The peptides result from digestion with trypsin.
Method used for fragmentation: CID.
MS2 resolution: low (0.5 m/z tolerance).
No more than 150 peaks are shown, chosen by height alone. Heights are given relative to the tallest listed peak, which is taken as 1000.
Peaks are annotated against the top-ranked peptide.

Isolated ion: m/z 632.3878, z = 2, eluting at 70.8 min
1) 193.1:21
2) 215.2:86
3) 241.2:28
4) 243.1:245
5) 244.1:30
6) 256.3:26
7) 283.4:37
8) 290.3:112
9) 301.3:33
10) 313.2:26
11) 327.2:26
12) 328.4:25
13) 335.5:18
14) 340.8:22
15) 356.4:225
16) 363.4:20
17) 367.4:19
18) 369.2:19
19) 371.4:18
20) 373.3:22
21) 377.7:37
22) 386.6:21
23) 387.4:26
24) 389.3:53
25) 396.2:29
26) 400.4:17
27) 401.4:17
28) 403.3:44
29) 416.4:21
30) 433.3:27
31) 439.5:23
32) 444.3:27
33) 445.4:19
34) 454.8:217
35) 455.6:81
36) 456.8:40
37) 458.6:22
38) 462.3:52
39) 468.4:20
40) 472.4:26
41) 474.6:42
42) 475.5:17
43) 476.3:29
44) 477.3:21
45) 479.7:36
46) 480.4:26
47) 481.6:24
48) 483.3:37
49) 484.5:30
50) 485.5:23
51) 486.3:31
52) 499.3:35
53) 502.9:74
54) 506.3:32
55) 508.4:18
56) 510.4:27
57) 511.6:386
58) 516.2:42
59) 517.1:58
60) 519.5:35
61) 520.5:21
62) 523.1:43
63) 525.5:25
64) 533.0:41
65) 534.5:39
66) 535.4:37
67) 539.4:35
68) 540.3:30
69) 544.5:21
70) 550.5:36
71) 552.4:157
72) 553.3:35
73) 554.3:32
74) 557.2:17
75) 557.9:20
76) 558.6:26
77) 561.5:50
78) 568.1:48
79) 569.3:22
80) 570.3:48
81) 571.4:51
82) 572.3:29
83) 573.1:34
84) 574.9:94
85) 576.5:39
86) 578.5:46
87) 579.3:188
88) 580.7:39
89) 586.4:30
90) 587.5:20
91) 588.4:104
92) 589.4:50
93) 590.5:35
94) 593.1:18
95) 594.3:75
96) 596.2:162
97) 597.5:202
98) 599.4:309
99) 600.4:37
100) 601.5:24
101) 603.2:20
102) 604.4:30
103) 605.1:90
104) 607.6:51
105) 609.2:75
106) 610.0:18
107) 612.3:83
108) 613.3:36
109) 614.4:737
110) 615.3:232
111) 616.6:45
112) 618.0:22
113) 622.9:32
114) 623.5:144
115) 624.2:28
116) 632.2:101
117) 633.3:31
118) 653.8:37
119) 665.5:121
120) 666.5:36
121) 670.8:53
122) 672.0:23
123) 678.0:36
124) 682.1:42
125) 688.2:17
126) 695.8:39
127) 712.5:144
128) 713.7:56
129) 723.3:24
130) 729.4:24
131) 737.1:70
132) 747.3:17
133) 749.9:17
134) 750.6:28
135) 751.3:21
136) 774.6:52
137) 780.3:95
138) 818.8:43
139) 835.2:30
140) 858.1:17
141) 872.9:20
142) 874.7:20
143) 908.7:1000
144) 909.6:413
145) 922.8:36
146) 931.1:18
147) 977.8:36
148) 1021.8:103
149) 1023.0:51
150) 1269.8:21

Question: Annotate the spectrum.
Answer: 908.7 (y8), 909.6 (y8 iso1), 511.6 (y9(2+)), 599.4 (y5), 243.1 (b2), 356.4 (b3), 454.8 (y8(2+)), 552.4 (b5), 712.5 (y6), 623.5 (prec-18(2+)), 665.5 (b6), 1021.8 (y9), 215.2 (a2 or y2-18), 713.7 (y6 iso1), 389.3 (y3), 534.5 (b5-18), 600.4 (y5 iso1), 666.5 (b6 iso1), 553.3 (b5 iso1)

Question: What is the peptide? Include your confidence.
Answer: IEIPVLPLRDV
Estimated probability: 99%